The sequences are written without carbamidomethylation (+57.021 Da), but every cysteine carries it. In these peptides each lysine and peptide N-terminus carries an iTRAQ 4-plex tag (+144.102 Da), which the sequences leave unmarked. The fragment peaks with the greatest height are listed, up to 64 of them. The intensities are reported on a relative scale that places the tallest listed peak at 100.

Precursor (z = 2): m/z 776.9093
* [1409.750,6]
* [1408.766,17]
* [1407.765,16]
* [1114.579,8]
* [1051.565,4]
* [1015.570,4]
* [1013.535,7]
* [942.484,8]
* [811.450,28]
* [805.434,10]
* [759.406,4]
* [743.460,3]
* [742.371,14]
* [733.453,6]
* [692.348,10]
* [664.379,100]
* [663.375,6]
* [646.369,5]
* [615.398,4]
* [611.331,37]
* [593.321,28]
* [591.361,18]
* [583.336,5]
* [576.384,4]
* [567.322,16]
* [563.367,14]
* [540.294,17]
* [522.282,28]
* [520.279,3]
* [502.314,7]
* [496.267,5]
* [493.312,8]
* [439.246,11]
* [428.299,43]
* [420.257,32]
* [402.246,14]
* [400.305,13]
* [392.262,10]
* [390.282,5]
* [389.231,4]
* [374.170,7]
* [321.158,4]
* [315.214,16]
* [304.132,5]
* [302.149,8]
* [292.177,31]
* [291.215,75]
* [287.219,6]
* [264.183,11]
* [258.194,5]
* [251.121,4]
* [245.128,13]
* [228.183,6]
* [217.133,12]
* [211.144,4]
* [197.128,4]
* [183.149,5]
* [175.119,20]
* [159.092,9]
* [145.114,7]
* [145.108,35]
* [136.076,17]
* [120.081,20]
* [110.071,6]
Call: FFTAMFPFEK (confident)
Mods: only the fixed ones
Calculated monoisotopic mass: 1551.8039 Da
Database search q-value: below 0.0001
Neutral mass: 1551.804 Da
Matched peaks: 291.22 y1, 420.26 y2, 567.32 y3, 664.38 y4, 811.45 y5, 942.48 y6, 1114.58 y8, 292.18 b1, 439.25 b2, 540.29 b3, 611.33 b4, 742.37 b5, 402.25 y2-18, 646.37 y4-18, 522.28 b3-18, 593.32 b4-18, 264.18 a1, 583.34 a4, 217.13 int(FP-28), 245.13 int(FP), 304.13 int(TAM), 374.17 int(PFE), 120.08 imm F, 145.11 whole tag

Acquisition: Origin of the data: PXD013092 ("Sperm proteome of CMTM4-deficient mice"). Species sampled: Mus musculus. Recorded for this sample: material: sperm; itraq mix: Cmtm4 knockout and wild type. Peptides were generated by digestion with trypsin. Data were collected on Q Exactive.